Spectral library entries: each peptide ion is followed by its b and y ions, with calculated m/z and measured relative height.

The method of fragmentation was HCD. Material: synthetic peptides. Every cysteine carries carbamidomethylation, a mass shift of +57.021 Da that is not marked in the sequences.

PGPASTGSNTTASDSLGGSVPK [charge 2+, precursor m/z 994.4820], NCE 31
BEGIN PEAKS
  147.11,8 (y1)
  155.08,10 (b2)
  244.17,100 (y2)
  252.13,8 (b3)
  323.17,19 (b4)
  343.23,7 (y3)
  410.20,8 (b5)
  430.27,2 (y4)
  487.29,9 (y5)
  511.25,2 (b6)
  544.31,12 (y6)
  568.27,3 (b7)
  655.30,3 (b8)
  657.39,3 (y7)
  744.43,11 (y8)
  769.35,6 (b9)
  859.45,3 (y9)
  870.40,4 (b10)
  917.44,24 (y20²⁺)
  945.96,9 (y21²⁺)
  946.48,14 (y10)
  971.44,5 (b11)
  1017.52,7 (y11)
  1042.48,7 (b12)
  1118.57,9 (y12)
  1129.51,2 (b13)
  1219.62,8 (y13)
  1244.54,8 (b14)
  1331.57,7 (b15)
  1333.66,5 (y14)
  1420.69,4 (y15)
  1444.66,3 (b16)
  1477.71,15 (y16)
  1578.76,9 (y17)
  1645.73,5 (b19)
  1665.79,6 (y18)
  1744.80,9 (b20)
END PEAKS

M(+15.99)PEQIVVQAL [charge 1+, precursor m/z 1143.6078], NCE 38
BEGIN PEAKS
  132.10,5 (y1)
  245.10,68 (b2)
  374.14,81 (b3)
  502.20,100 (b4)
  615.28,41 (b5)
  714.35,17 (b6)
END PEAKS

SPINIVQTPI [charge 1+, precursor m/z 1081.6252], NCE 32
BEGIN PEAKS
  185.09,8 (b2)
  229.15,25 (y2)
  298.18,17 (b3)
  330.20,7 (y3)
  412.22,100 (b4)
  458.26,1 (y4)
  525.30,98 (b5)
  624.37,35 (b6)
  752.43,12 (b7)
  853.48,12 (b8)
END PEAKS

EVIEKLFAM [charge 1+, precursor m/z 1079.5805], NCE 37
BEGIN PEAKS
  221.10,4 (y2)
  229.12,100 (b2)
  342.20,27 (b3)
  471.24,13 (b4)
  609.34,5 (y5)
  712.42,27 (b6)
END PEAKS

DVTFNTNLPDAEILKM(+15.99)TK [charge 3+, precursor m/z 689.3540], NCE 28
BEGIN PEAKS
  147.11,18 (y1)
  215.10,56 (b2)
  316.15,41 (b3)
  395.20,4 (y3)
  523.29,8 (y4)
  532.79,5 (y9²⁺)
  581.31,59 (y10²⁺)
  637.85,14 (y11²⁺)
  694.88,32 (y12²⁺)
  745.40,49 (y13²⁺)
  802.42,100 (y14²⁺)
  875.96,52 (y15²⁺)
  878.50,7 (y7)
  905.44,5 (b8)
  909.95,17 (b16²⁺)
  926.48,76 (y16²⁺)
  1161.62,69 (y10)
END PEAKS

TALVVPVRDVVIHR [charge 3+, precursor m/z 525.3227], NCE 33
BEGIN PEAKS
  173.09,30 (b2)
  175.12,9 (y1)
  213.13,1 (y3²⁺)
  286.18,14 (b3)
  312.18,1 (y2)
  385.24,4 (b4)
  425.26,2 (y3)
  447.77,1 (y7²⁺)
  484.31,1 (b5)
  497.30,1 (y8²⁺)
  524.33,1 (y4)
  545.83,48 (y9²⁺)
  595.36,66 (y10²⁺)
  623.40,4 (y5)
  644.90,83 (y11²⁺)
  701.44,100 (y12²⁺)
  736.96,13 (y13²⁺)
  738.43,1 (y6)
  951.56,1 (b9)
END PEAKS

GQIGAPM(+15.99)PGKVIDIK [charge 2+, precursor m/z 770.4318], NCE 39
BEGIN PEAKS
  147.11,31 (y1)
  186.09,100 (b2)
  260.20,46 (y2)
  299.17,9 (b3)
  356.19,7 (b4)
  375.22,12 (y3)
  427.23,4 (b5)
  435.28,2 (y8²⁺)
  488.31,11 (y4)
  557.32,2 (y10²⁺)
  587.38,9 (y5)
  715.47,4 (y6)
  772.49,2 (y7)
  869.55,58 (y8)
  1113.63,10 (y10)
END PEAKS

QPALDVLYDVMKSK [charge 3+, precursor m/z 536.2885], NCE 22
BEGIN PEAKS
  147.11,1 (y1)
  234.14,1 (y2)
  296.68,2 (y5²⁺)
  354.19,3 (y6²⁺)
  435.72,12 (y7²⁺)
  492.27,21 (y8²⁺)
  493.28,8 (y4)
  541.80,32 (y9²⁺)
  592.35,3 (y5)
  599.31,100 (y10²⁺)
  624.34,2 (b6)
  655.85,31 (y11²⁺)
  691.37,72 (y12²⁺)
  707.38,9 (y6)
  737.42,3 (b7)
  739.90,2 (y13²⁺)
  870.44,11 (y7)
  983.52,1 (y8)
END PEAKS

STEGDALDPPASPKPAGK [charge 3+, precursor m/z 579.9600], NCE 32
BEGIN PEAKS
  147.11,2 (y1)
  189.09,10 (b2)
  204.13,2 (y2)
  275.17,1 (y3)
  299.19,1 (y6²⁺)
  318.13,1 (b3)
  342.71,1 (y7²⁺)
  372.22,7 (y4)
  375.15,1 (b4)
  426.75,11 (y9²⁺)
  475.28,100 (y10²⁺)
  490.18,2 (b5)
  500.32,1 (y5)
  532.79,8 (y11²⁺)
  561.22,1 (b6)
  589.33,2 (y12²⁺)
  597.37,6 (y6)
  624.85,3 (y13²⁺)
  674.30,1 (b7)
  682.36,1 (y14²⁺)
  684.40,4 (y7)
  710.88,4 (y15²⁺)
  755.44,4 (y8)
  775.40,3 (y16²⁺)
  789.33,1 (b8)
  852.49,12 (y9)
  949.55,30 (y10)
  1064.57,4 (y11)
  1177.66,1 (y12)
END PEAKS

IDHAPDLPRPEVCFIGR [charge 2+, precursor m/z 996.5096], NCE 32
BEGIN PEAKS
  175.12,9 (y1)
  345.22,2 (y3)
  366.18,18 (b3)
  437.21,12 (b4)
  615.82,2 (y10²⁺)
  649.29,5 (b6)
  672.37,46 (y11²⁺)
  751.39,6 (y6)
  762.38,3 (b7)
  778.41,8 (y13²⁺)
  813.92,5 (y14²⁺)
  882.45,100 (y15²⁺)
  977.49,7 (y8)
  1241.63,3 (b11)
  1343.73,5 (y11)
END PEAKS